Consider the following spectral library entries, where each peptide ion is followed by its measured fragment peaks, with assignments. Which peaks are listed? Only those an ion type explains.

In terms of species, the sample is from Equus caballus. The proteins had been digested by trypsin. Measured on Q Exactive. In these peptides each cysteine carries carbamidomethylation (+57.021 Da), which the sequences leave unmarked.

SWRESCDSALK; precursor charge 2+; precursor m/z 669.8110
129.103:68% "y1-H2O"
130.087:56% "y1-NH3"
147.113:100% "y1"
246.125:22% "a2"
260.198:41% "y2"
274.123:27% "b2"
418.267:17% "y4"
921.353:45% "b7"
1008.386:25% "b8"
1051.425:31% "a9"
1079.425:49% "b9"
1164.516:28% "a10"
1192.507:20% "b10"
Confidence in the match: 0.99

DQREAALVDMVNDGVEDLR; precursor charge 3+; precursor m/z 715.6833
104.054:43% "imm M"
175.119:32% "y1"
186.124:73% "VN-CO internal"
214.119:57% "VN internal"
215.104:17% "VD internal"
288.204:100% "y2"
328.187:11% "LVD internal"
403.230:11% "y3"
532.275:17% "y4"
600.274:10% "b5"
671.311:45% "b6"
688.364:45% "y6"
756.402:10% "a7"
784.397:50% "b7"
803.391:20% "y7"
883.465:23% "b8"
900.406:13% "y8-NH3"
917.436:63% "y8"
998.492:77% "b9"
1016.511:15% "y9"
1129.540:19% "b10"
Confidence in the match: 0.99